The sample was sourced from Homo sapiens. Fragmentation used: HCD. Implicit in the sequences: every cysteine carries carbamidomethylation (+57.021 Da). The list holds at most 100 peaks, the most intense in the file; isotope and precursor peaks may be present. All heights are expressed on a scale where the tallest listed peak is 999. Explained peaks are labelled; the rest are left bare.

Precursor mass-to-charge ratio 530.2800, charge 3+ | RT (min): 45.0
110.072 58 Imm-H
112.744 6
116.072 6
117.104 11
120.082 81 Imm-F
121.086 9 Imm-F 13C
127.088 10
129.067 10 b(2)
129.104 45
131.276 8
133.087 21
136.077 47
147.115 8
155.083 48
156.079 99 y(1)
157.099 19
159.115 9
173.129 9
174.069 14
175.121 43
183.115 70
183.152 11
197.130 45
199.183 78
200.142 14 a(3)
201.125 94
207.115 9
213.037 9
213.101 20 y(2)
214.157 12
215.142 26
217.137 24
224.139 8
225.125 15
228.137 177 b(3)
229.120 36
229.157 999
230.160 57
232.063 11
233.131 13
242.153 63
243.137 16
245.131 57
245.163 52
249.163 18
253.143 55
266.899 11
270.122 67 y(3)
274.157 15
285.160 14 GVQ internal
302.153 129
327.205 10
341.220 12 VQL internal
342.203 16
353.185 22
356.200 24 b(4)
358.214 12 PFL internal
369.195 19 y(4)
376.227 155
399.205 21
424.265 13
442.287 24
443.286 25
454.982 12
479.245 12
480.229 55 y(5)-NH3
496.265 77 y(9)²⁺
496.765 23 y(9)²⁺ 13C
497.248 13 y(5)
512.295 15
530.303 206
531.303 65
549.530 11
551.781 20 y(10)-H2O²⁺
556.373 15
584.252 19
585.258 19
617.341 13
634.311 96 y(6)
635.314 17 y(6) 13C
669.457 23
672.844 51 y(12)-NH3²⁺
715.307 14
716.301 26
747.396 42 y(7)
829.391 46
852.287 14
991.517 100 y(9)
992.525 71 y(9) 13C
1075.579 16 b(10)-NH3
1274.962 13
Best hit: AGVQLEPFLHQVGGH (confident, 99%)
Molecular formula: C72H109N21O20 | Theoretical neutral mass: 1587.8158 Da | Mass error: +1.5 ppm | Intensity explained: 28% | Bonds covered: 11 of 14 | Source protein: Inositol hexakisphosphate kinase 3 (IP6K3, Q96PC2) | Taxon: Homo sapiens | Measured neutral mass: 1587.818 Da | Order taken from the database: A1-G2, L5-E6, P7-F8